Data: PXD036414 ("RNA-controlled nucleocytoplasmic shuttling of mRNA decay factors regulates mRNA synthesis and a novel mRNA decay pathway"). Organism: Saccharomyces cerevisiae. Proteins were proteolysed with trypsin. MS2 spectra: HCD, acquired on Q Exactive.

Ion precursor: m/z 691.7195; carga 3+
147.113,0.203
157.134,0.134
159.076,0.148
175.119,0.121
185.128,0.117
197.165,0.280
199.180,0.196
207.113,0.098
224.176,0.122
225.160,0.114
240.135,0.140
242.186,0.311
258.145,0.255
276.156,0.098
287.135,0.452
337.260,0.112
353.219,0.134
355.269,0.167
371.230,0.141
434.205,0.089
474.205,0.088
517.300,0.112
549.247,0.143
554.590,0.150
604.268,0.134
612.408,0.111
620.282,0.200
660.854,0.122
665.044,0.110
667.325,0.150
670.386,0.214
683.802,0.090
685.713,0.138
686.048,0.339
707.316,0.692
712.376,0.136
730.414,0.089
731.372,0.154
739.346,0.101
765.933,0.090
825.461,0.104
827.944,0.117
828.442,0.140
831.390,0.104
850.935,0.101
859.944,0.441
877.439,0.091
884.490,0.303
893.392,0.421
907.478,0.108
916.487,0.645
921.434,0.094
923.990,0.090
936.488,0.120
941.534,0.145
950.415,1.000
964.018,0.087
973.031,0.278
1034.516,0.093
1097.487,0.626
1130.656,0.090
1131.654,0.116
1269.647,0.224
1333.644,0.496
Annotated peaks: 147.113 y1 | 224.176 b2-H2O | 225.160 b2-NH3 | 242.186 b2 | 258.145 y2-H2O | 276.156 y2 | 337.260 b3-H2O | 355.269 b3 | 371.230 int LIGS | 517.300 y4 | 612.408 b6 | 667.325 y10++ | 670.386 p-CH4SO+++ | 685.713 p-H2O+++ | 686.048 p-NH3+++ | 731.372 y11++ | 827.944 y14-CH4SO++ | 828.442 y14-CH4SO++ isotope | 850.935 y14-H2O++ | 859.944 y14++ | 884.490 y15-CH4SO++ | 907.478 y15-H2O++ | 916.487 y15++ | 921.434 y7 | 964.018 b16++ | 973.031 y16++ | 1034.516 y8 | 1269.647 y10-CH4SO | 1333.644 y10
Possible identities:
1) KLIGSIKPW(ox)LM(ox)EQLQEK	moderate
Measured neutral mass: 2072.137 Da